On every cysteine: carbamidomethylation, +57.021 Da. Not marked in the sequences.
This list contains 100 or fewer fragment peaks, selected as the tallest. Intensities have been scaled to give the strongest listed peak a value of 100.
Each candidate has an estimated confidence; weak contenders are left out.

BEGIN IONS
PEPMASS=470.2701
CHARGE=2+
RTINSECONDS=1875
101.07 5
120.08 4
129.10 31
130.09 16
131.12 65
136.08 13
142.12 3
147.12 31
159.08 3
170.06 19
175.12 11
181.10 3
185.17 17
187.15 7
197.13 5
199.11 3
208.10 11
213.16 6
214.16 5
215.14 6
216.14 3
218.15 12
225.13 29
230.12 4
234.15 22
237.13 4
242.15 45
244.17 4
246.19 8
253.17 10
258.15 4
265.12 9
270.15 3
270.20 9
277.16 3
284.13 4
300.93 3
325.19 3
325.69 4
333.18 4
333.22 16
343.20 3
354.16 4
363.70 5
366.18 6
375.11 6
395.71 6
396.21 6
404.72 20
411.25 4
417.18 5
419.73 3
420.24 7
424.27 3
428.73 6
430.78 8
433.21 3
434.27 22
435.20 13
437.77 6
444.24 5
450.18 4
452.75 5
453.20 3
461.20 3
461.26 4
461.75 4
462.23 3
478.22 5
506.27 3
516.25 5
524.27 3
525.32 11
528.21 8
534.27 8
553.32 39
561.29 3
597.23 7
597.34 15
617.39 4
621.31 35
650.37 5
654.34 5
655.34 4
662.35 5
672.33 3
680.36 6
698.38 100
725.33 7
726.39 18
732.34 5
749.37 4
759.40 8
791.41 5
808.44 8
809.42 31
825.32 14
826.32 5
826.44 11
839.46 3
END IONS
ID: LQTYTSVK
ID confidence: very strong
PTMs: none
Theoretical neutral mass: 938.5073 Da
Matched intensity: 39%
Source protein: TetR/AcrR family transcriptional regulator (CNY62_03595, A0A1D2K1L3)
Location: 74-81
Protein's organism: Brochothrix thermosphacta
Neutral mass: 938.526 Da
Fragment annotation:
mz,ion
101.07,imm Q
129.10,y1-H2O
130.09,y1-NH3
136.08,imm Y
147.12,y1
214.16,a2
225.13,b2-NH3
242.15,b2
246.19,y2
325.19,b3-H2O
333.22,y3
343.20,b3
404.72,y7-H2O²⁺
434.27,y4
453.20,TYTS internal
461.26,prec-H2O²⁺
461.75,prec-NH3²⁺
506.27,b4
698.38,y6
809.42,y7-NH3
826.44,y7

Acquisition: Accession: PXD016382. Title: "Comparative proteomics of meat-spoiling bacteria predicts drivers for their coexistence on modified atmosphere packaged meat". Experimental condition: material: bacterial cells; medium: meat simulation medium; time: exponential growth phase. Cleavage enzyme: trypsin. Instrument and fragmentation method: Q Exactive HF-X, HCD.